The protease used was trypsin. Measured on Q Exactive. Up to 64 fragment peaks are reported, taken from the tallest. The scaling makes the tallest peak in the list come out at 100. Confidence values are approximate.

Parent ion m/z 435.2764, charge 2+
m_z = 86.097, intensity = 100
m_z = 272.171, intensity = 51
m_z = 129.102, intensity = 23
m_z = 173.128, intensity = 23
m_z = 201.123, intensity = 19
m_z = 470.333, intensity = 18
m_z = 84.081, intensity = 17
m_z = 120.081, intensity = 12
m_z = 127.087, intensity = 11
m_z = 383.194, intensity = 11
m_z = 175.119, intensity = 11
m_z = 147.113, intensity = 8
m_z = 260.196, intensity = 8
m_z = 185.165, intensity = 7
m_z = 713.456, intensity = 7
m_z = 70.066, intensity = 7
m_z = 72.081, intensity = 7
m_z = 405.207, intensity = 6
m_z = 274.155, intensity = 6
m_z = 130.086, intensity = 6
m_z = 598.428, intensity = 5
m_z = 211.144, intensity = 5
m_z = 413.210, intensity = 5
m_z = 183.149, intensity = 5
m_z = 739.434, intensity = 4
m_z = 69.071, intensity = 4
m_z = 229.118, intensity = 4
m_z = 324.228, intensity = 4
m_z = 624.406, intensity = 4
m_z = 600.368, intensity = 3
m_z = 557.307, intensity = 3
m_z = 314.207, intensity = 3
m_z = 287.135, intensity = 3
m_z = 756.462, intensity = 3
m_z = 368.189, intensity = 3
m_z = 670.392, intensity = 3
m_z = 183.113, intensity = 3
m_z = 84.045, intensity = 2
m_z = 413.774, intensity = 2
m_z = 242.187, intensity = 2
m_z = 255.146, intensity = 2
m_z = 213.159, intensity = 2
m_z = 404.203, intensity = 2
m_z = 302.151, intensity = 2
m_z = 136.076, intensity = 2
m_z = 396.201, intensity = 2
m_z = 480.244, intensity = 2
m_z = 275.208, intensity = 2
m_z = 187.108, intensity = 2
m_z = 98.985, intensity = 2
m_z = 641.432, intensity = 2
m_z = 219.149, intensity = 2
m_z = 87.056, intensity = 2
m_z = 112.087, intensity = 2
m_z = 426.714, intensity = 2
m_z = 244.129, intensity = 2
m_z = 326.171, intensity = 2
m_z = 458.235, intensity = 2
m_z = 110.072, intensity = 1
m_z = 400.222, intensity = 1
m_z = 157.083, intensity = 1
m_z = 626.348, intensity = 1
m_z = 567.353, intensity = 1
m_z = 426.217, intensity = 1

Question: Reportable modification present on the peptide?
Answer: Yes: carbamylation on K3.

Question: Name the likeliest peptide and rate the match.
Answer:
#1 IDK[Carbamyl]PILK, 90%

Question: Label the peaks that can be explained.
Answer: 70.066 imm(P), 84.081 imm(K-NH3), 86.097 imm(L/I), 129.102 y1-H2O, 130.086 y1-NH3, 147.113 y1, 183.149 internal PI-CO, 201.123 a2, 211.144 internal PI, 229.118 b2, 242.187 y2-H2O, 260.196 y2, 287.135 internal DK[Carbamyl], 324.228 internal PIL, 383.194 b3-NH3, 400.222 b3, 470.333 y4, 480.244 b4-NH3, 624.406 y5-NH3, 641.432 y5, 739.434 y6-NH3, 756.462 y6